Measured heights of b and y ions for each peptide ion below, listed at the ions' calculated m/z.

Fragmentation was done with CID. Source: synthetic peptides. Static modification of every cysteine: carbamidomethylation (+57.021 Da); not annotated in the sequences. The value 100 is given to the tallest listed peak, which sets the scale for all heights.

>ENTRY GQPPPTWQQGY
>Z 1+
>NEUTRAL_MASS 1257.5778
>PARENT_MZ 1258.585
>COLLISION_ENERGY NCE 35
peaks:
  1073.505/100 y9
  892.431/2 b8
  976.452/2 y8
  1020.490/2 b9
  764.373/1 b7
  879.400/1 y7
  1077.511/1 b10

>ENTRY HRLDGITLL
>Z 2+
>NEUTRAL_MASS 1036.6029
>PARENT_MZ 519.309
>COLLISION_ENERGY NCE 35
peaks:
  453.761/100 b8^2
  397.219/43 b7^2
  692.384/21 b6
  793.432/17 b7
  245.186/7 y2
  906.516/6 b8
  346.234/4 y3
  346.696/4 b6^2
  294.167/3 b2
  407.251/1 b3
  522.278/1 b4
  579.300/1 b5
  744.450/1 y7

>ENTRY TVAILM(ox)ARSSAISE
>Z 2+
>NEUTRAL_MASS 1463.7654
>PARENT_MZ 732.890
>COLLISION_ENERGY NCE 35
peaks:
  659.363/100 b13^2
  1230.688/89 b12
  615.847/69 b12^2
  1117.603/58 b11
  559.305/54 b11^2
  1046.566/26 b10
  235.092/22 y2
  872.502/22 b8
  820.416/21 y8
  1080.535/21 y10
  593.278/20 y6
  645.364/18 b6
  967.451/18 y9
  716.401/12 b7
  749.379/12 y7
  348.177/11 y3
  632.832/10 y12^2
  959.534/9 b9
  480.271/7 b9^2
  506.246/7 y5
  1264.657/7 y12
  272.160/6 b3
  385.245/6 b4
  419.214/6 y4
  523.787/5 b10^2
  1193.620/5 y11
  498.329/4 b5
  540.771/4 y10^2
  597.313/4 y11^2
  1317.719/4 b13
  375.193/2 y7^2
  436.755/2 b8^2
  484.229/1 y9^2
  682.366/1 y13^2